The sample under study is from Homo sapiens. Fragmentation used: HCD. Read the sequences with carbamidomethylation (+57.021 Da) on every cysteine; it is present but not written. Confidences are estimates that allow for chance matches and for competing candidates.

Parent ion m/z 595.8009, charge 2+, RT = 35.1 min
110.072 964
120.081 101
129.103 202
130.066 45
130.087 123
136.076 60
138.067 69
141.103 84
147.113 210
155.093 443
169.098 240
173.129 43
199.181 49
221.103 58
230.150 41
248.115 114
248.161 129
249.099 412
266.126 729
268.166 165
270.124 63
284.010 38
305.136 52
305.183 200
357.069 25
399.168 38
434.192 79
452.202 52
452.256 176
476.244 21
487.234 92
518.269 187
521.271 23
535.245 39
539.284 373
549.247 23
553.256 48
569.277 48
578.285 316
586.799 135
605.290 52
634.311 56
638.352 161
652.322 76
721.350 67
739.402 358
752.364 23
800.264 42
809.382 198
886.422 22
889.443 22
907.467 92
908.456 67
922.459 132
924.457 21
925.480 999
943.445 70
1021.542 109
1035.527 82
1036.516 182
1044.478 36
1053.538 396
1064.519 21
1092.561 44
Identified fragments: y8 925.480 | imm. H 110.072 | b2 266.126 | b2-17 249.099 | y9 1053.538 | y5 539.284 | y7 739.402 | y1 147.113 | y1-18 129.103 | y3 305.183 | y9-18^2 518.269 | y9-17 1036.516 | y4 452.256 | y6 638.352 | parent-18^2 586.799 | y2 248.161 | y1-17 130.087 | b2-18 248.115 | imm. F 120.081 | y8-18 907.467 | y9-18 1035.527 | b3-18 434.192 | b5 652.322 | b8 943.445 | y8-17 908.456 | b6-18 721.350 | b5-18 634.311 | b3 452.202 | b4 553.256 | y2-18 230.150 | b4-18 535.245 | y5-18 521.271 | b7 886.422
Candidate: HQWTVSFGTK (confidence 99%)
PTMs: none
Molecular formula: C55H79N15O15
Calculated monoisotopic mass: 1189.5880 Da
Explained intensity: 72%
From protein: Transmembrane protease serine 11A (TMPRSS11A, Q6ZMR5)
Protein positions: 236-245
Measured neutral mass: 1189.587 Da
Order not shown by the fragments: none